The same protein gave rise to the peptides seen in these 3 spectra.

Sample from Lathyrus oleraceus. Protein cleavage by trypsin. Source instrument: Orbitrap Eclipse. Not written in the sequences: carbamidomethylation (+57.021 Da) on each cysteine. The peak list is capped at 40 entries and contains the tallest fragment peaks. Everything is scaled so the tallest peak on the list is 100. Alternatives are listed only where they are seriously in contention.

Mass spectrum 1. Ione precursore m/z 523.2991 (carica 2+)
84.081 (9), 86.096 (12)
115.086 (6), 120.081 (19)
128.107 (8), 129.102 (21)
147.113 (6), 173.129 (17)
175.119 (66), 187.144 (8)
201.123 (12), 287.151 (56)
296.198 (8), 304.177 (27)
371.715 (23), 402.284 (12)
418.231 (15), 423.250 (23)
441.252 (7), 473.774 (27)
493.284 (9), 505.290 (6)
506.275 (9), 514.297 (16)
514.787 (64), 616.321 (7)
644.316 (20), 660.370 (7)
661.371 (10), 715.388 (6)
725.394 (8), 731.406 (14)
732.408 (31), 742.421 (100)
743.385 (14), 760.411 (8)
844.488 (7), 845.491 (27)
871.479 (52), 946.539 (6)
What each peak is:
175.12 → y1 +R
402.28 → y3 +VK
742.42 → y6 +PNE
371.72 → y6²⁺
304.18 → b2 +FR
644.32 → b5 +PNE
743.39 → b6 +V
871.48 → b7 +K
725.39 → y6-NH3
441.25 → y7-NH3²⁺
287.15 → b2-NH3
616.32 → a5
715.39 → a6
514.30 → prec-H2O²⁺
514.79 → prec-NH3²⁺
84.08 → imm(K-NH3)
120.08 → imm(F)
ID: FRPNEVKR
Confidence: confident

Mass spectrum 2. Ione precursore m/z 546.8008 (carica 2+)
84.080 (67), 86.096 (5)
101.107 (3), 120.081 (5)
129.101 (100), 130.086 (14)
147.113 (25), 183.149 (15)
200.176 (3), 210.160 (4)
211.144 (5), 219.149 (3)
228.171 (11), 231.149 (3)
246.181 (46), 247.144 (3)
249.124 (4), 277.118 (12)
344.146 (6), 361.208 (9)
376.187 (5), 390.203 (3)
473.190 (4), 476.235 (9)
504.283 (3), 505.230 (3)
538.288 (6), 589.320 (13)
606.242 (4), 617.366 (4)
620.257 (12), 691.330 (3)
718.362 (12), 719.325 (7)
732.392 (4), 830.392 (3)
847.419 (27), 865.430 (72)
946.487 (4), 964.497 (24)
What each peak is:
147.11 → y1 +K
246.18 → y2 +V
361.21 → y3 +D
476.24 → y4 +D
589.32 → y5 +I
718.36 → y6 +E
865.43 → y7 +F
964.50 → y8 +V
228.17 → b2 +KV
504.28 → b4 +FE
617.37 → b5 +I
732.39 → b6 +D
847.42 → b7 +D
946.49 → b8 +V
129.10 → y1-H2O
130.09 → y1-NH3
210.16 → b2-H2O
211.14 → b2-NH3
830.39 → b7-NH3
101.11 → a1
200.18 → a2
538.29 → prec-NH3²⁺
219.15 → int(VF-CO)
247.14 → int(VF)
249.12 → int(FE-CO)
277.12 → int(FE)
344.15 → int(IDD)
376.19 → int(VFE)
390.20 → int(FEI)
473.19 → int(EIDD)
505.23 → int(FEID)
84.08 → imm(K-NH3)
86.10 → imm(L/I)
120.08 → imm(F)
ID: KVFEIDDVK
Confidence: confident

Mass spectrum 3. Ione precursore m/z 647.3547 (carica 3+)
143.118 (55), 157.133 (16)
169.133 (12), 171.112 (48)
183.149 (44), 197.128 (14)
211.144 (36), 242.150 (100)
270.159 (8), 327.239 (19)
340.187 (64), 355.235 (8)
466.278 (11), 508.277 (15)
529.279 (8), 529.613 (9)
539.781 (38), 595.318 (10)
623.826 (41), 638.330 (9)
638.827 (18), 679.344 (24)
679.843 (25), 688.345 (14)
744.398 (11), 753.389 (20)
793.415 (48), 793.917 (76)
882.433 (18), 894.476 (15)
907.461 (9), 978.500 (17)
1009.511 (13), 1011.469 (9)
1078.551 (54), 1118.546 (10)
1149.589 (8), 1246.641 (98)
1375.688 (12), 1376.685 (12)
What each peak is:
466.28 → y3 +YRK
595.32 → y4 +E
753.39 → y6 +SA
882.43 → y7 +E
1078.55 → y9 +PV
539.78 → y9²⁺
1149.59 → y10 +A
1246.64 → y11 +P
623.83 → y11²⁺
1375.69 → y12 +E
688.35 → y12²⁺
793.42 → y14²⁺ +PL
171.11 → b2 +AV
242.15 → b3 +A
355.24 → b4 +I
679.34 → y12-H2O²⁺
143.12 → a2
327.24 → a4
169.13 → int(PV-CO)
183.15 → int(IP-CO)
197.13 → int(PV)
211.14 → int(IP)
340.19 → int(PLE)
508.28 → int(PLEPA)
679.84 → y12-H2O²⁺+i
793.92 → y14²⁺+i
1376.69 → y12+i
ID: AVAIPLEPAPVESAEYRK
Confidence: confident

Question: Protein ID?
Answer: Omega-6 fatty acid desaturase (KIW84_040250, A0A9D4X867, Pisum sativum).

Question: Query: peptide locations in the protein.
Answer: AVAIPLEPAPVESAEYRK (167-184), KVFEIDDVK (215-223), FRPNEVKR (365-372).

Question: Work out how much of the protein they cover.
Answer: 35 of 545 residues; coverage 6%.